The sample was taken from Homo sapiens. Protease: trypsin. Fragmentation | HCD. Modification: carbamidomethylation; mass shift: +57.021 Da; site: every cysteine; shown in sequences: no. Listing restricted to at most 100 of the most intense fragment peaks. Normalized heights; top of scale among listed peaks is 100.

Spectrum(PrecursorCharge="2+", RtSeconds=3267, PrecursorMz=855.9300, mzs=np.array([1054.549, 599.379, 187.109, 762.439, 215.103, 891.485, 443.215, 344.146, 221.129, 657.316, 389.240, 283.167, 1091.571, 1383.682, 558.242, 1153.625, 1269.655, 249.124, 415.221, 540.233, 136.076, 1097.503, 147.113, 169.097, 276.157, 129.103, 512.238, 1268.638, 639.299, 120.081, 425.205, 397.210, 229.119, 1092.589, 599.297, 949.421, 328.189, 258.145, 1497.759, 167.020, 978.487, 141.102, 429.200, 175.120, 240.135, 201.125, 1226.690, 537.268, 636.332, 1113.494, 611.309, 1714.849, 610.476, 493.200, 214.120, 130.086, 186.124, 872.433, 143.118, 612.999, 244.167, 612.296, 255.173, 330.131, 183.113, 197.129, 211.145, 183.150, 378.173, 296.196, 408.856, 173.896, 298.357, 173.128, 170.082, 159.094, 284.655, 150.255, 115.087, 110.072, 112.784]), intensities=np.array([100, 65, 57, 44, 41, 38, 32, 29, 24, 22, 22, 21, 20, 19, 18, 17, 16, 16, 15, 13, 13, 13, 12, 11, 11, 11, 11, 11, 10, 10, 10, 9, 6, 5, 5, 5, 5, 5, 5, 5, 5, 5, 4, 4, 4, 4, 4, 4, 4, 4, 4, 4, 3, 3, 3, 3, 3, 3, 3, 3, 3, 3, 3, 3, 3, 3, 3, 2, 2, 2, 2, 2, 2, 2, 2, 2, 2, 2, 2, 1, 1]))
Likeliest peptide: N(+0.98)VLDDVYEYPILEK - 0.99
PTMs: deamidation on N1; Calculated mass: 1709.8400 Da; Intensity explained: 70%; Backbone bonds with an ion: 11 of 13; Protein: Rap guanine nucleotide exchange factor 5 (RAPGEF5, Q92565); Taxon: Homo sapiens; Neutral mass: 1709.845 Da; Stretches of unproven order: N1-V2, P10-I11
Matched peaks: y1-18 129.10; y1-17 130.09; imm(Y) 136.08; y1 147.11; int PI-28 183.15; a2 187.11; int LD-28 201.13; int PI 211.15; b2 215.10; int LD 229.12; y2-18 258.15; y2 276.16; b3 328.19; int DDV 330.13; int LDD 344.15; y3 389.24; a4 415.22; b4-18 425.21; b4 443.22; b5-18 540.23; b5 558.24; y5 599.38; b6-18 639.30; b6 657.32; y6 762.44; y7 891.49; b8 949.42; y8 1054.55; y9 1153.63; y10 1268.64; y11 1383.68